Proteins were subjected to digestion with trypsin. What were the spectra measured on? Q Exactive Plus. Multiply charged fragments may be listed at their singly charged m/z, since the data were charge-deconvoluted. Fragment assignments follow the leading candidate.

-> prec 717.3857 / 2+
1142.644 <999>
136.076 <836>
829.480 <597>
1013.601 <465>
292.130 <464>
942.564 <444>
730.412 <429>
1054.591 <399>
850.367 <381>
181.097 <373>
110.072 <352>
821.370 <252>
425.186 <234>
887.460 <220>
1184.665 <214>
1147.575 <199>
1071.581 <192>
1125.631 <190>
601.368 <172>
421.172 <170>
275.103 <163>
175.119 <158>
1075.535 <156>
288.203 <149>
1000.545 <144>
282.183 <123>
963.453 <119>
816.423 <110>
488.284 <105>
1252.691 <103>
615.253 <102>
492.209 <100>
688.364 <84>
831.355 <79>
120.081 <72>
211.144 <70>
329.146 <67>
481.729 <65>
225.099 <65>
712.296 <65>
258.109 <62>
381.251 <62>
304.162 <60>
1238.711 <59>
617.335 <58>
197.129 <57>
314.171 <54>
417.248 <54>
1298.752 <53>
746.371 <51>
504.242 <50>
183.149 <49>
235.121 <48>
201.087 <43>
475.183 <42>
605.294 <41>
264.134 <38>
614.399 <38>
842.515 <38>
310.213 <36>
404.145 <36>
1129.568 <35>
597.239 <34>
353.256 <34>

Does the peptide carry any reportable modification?
Nope.

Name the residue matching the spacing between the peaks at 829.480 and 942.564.
The difference is 113.084, which corresponds to leucine or isoleucine (L/I), residue mass 113.084.

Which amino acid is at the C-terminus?
R (arginine).

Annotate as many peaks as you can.
y1 (175.12), y2 (288.20), y3 (417.25), y4 (488.28), y5 (601.37), y6 (730.41), y7 (829.48), y8 (942.56), y9 (1013.60), y10 (1142.64), b2 (292.13), b3 (421.17), b4 (492.21), b5 (605.29), y11-18 (1252.69), b2-17 (275.10), b3-17 (404.15), b4-17 (475.18), a2 (264.13), internal EA (201.09), internal QE (258.11), internal EAL (314.17), internal QEA (329.15), immonium Y (136.08)

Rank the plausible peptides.
1. YQEALVELAELR - 0.99

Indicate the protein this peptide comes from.
Glycine--tRNA ligase beta subunit (glyS, A0AB37VI91), residues 634 to 645 (shared; other genes: 1).

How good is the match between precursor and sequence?
The error is +0.5 ppm, given a calculated m/z of 717.3854.